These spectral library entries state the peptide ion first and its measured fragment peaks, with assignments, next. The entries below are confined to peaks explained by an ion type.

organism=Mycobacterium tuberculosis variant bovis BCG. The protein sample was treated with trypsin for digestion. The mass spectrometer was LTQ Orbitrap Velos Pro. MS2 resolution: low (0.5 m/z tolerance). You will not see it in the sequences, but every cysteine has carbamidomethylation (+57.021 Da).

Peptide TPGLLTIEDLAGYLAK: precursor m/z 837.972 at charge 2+
1510.86; 61 (b15-H2O)
1476.88; 105 (y14)
1307.89; 367 (y12 iso1)
1306.77; 505 (y12)
1194.61; 524 (y11 iso1)
1193.66; 1000 (y11)
1124.68; 65 (b11)
1106.68; 88 (b11-H2O)
1093.65; 242 (y10 iso1)
1092.62; 521 (y10)
1053.53; 67 (b10)
1035.53; 72 (b10-H2O)
980.57; 344 (y9 iso1)
979.58; 744 (y9)
940.57; 117 (b9)
850.56; 143 (y8)
829.23; 286 (precursor-H2O^2+)
825.55; 117 (b8)
808.65; 71 (b8-H2O iso1)
807.50; 112 (b8-H2O)
787.42; 110 (y15^2+)
736.56; 71 (y7 iso1)
735.60; 182 (y7)
696.54; 104 (b7)
678.48; 87 (b7-H2O)
622.44; 107 (y6)
565.45; 149 (b6-H2O)
551.43; 156 (y5)
482.42; 154 (b5)
465.31; 97 (b5-H2O iso1)
464.30; 327 (b5-H2O)
454.32; 65 (a5)
369.22; 177 (b4)
341.17; 75 (a4)
331.30; 115 (y3)
Est. probability: 0.99